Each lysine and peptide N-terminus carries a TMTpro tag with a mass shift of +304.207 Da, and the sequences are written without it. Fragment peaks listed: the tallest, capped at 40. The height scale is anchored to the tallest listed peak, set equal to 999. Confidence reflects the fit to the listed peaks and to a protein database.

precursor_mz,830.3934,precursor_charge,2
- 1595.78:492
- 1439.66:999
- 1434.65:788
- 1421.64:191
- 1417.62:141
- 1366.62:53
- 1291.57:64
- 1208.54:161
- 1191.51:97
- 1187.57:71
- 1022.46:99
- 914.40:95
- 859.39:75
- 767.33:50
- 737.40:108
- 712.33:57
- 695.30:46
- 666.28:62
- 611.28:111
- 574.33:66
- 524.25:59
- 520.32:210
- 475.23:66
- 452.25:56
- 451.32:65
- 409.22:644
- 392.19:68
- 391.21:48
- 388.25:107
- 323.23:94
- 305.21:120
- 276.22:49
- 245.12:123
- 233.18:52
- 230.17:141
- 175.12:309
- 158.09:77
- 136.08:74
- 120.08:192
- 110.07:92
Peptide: M[+15.9949]WYFTSDFSR (0.99)
Modifications: oxidation on M1; Formula: C71[13C]7H107N15[15N]2O21S; Calculated mass: 1658.7724 Da; Error: -0.1 ppm; Explained intensity: 41%; Bond coverage: 8 of 9; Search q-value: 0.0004; Organism: Homo sapiens; Order not shown by the fragments: F8-S9
Ions assigned: 120.08 [immonium F], 136.08 [immonium Y], 158.09 [y1-NH3], 175.12 [y1], 245.12 [y2-NH3], 305.21 [whole tag], 391.21 [y3-H2O], 392.19 [y3-NH3], 409.22 [y3], 452.25 [b1], 524.25 [y4], 574.33 [b2-CH4SO], 611.28 [y5], 695.30 [y6-NH3], 712.33 [y6], 737.40 [b3-CH4SO], 859.39 [y7], 1022.46 [y8], 1187.57 [b7-CH4SO], 1191.51 [y9-NH3], 1208.54 [y9]

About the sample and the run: Source organism: Homo sapiens. Proteolytic enzyme: trypsin. The instrument was Q Exactive HF-X. Peaks come from MaxQuant's processed lists, in which most multiply charged fragments are given as 1+.